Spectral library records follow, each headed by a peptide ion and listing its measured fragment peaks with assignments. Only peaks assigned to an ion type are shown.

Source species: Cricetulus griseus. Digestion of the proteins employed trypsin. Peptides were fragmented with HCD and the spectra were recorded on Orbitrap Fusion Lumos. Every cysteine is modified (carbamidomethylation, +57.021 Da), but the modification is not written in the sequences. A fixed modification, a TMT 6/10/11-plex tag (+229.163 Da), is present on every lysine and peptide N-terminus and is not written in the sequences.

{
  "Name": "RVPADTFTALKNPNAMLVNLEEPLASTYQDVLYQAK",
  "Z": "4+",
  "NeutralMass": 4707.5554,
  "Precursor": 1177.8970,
  "moz": [136.076,183.149,211.144,228.134,230.170,244.093,282.182,292.129,376.277,384.733,386.272,407.156,447.313,558.346,575.372,662.052,685.731,729.411,738.436,767.105,768.458,800.129,800.463,830.005,838.143,838.477,851.520,878.514,887.026,918.852,950.589,961.866,962.200,992.575,1028.092,1065.615,1085.102,1093.613,1150.156,1193.674,1199.689,1256.711,1257.213,1301.743,1313.255,1356.739,1377.775,1378.275,1433.786,1442.297,1442.798,1457.786,1544.817],
  "intensity": [20,28,27,9,77,11,25,15,76,24,12,12,76,14,72,17,33,24,100,23,62,9,19,31,16,33,76,8,47,8,28,9,18,25,46,32,8,65,56,21,31,49,85,8,13,18,22,45,9,23,55,9,16],
  "label": ["immonium Y","internal PL-CO","internal PL","internal NL","intact tag","internal QD","internal PLA","internal YQ","y1","b5²⁺","b1","internal YQD","y2","y3-NH3","y3","b14³⁺","b15³⁺","b16³⁺","y4","b17³⁺","b5","b18³⁺","b18³⁺ M+1","b11²⁺","b19³⁺","b19³⁺ M+1","y5","b12-NH3²⁺","b12²⁺","b21³⁺","y6","b22³⁺","b22³⁺ M+1","b14²⁺","b15²⁺","y7","b16-NH3²⁺","b16²⁺","b17²⁺","y8","b18²⁺","b19²⁺","b19²⁺ M+1","b10","b20²⁺","y9","b21²⁺","b21²⁺ M+1","b22-NH3²⁺","b22²⁺","b22²⁺ M+1","y10","y11"]
}
Match probability: 99%

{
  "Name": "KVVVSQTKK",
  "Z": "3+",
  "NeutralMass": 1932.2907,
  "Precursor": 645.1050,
  "moz": [230.170,376.276,393.286,417.795,442.819,525.341,559.434,587.428,639.100,639.432,673.943,674.445,686.496,733.533,757.574,785.564,834.583,884.634,945.612,971.668,1049.670,1148.740,1247.814,1346.873],
  "intensity": [100,25,10,5,7,9,5,20,7,13,6,7,11,5,5,13,13,9,5,5,19,12,8,5],
  "label": ["intact tag","y1","b3²⁺","y3²⁺","b4²⁺","y5²⁺","a1","b1","precursor-H2O³⁺","precursor-NH3³⁺","y8²⁺","y8²⁺ M+1","b2","y2","a3","b3","y3","b4","y4-NH3","b5","y5","y6","y7","y8"]
}
Match probability: 99%

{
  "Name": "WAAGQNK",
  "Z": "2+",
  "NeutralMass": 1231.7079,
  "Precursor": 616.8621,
  "moz": [230.170,376.276,388.255,416.249,459.292,473.293,487.287,490.319,558.324,601.349,608.348,658.371,675.398,715.409,729.409,743.403,746.435,800.445,817.472,857.447],
  "intensity": [100,22,12,22,4,2,18,10,10,2,4,2,17,4,2,7,19,3,29,7],
  "label": ["intact tag","y1","a1","b1","a2","y2-NH3","b2","y2","b3","y3-NH3","precursor-NH3²⁺","y4-NH3","y4","a5","y5-NH3","b5","y5","y6-NH3","y6","b6"]
}
Match probability: 99%